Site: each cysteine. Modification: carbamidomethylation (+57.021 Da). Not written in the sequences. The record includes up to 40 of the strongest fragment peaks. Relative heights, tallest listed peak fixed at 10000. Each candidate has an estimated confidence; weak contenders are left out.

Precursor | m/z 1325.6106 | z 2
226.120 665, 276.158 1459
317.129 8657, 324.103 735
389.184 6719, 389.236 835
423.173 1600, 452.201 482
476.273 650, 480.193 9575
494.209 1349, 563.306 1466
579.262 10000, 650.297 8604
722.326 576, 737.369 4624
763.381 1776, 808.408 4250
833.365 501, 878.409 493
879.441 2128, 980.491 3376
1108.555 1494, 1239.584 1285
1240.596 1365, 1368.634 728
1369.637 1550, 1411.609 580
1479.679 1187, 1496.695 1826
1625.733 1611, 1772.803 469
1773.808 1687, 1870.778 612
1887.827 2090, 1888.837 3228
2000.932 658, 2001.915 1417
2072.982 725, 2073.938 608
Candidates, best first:
1) [Carbamyl]-LCYVALDFEQEMQTAASSSSIEK (about even)
2) [Carbamyl]-LCYVALDFEQEMQTAASSSSLEK (about even)
These differ only by I and L, which have the same mass.
Peak annotations for the leading candidate: y2+ = 276.158, y3+ = 389.236, y4+ = 476.273, y5+ = 563.306, y7+ = 737.369, y8+ = 808.408, y9+ = 879.441, y10+ = 980.491, y11+ = 1108.555, y12+ = 1239.584, y13+ = 1368.634, y14+ = 1496.695, y15+ = 1625.733, y16+ = 1772.803, y17+ = 1887.827, y18+ = 2000.932, b2+ = 317.129, b3+ = 480.193, b4+ = 579.262, b5+ = 650.297, b6+ = 763.381, b7+ = 878.409, b11+ = 1411.609, y14-NH3+ = 1479.679, y17-NH3+ = 1870.778, a3+ = 452.201, int(CY) = 324.103, int(CYV) = 423.173, int(CYVA) = 494.209, y12+ isotope = 1240.596, y17+ isotope = 1888.837

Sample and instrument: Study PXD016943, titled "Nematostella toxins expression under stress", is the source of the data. Source organism: Nematostella vectensis. Recorded for this sample: material: whole polyps (3 females pooled); strain: North Carolina population; treatment: control (20 °C, normal conditions). Digestion of the proteins employed trypsin. Setup: Q Exactive, HCD.